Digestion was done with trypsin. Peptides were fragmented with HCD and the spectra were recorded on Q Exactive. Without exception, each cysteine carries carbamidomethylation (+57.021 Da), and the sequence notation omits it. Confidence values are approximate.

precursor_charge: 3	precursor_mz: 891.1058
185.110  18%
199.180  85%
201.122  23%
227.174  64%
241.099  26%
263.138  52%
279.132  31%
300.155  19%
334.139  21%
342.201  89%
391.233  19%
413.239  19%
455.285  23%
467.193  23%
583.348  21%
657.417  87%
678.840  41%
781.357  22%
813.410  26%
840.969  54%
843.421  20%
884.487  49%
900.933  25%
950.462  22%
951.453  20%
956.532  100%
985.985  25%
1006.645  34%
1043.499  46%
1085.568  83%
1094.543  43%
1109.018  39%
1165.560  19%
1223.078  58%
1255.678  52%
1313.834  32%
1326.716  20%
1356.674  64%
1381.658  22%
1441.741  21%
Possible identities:
1. ILDLMDAVDESIPEPEREIDKPF, almost certain, 99%
Modifications: none | Chemical formula: C118H187N27O41S | Precursor error: -5.3 ppm | Backbone bonds with an ion: 11 of 22 | Observed mass: 2670.296 Da | Peptide ends: one end was not made by the enzyme | Residues whose order the peaks leave open: E10-I12, P13-D20, P22-F23
Marked peaks: a2 = 199.180, int SI = 201.122, b2 = 227.174, y2 = 263.138, b3 = 342.201, y3 = 391.233, b4 = 455.285, y11++ = 678.840, y14++ = 843.421, y15++ = 900.933, y16++ = 950.462, y17++ = 985.985, y18++ = 1043.499, y19++ = 1109.018, y20++ = 1165.560, y21++ = 1223.078, y11 = 1356.674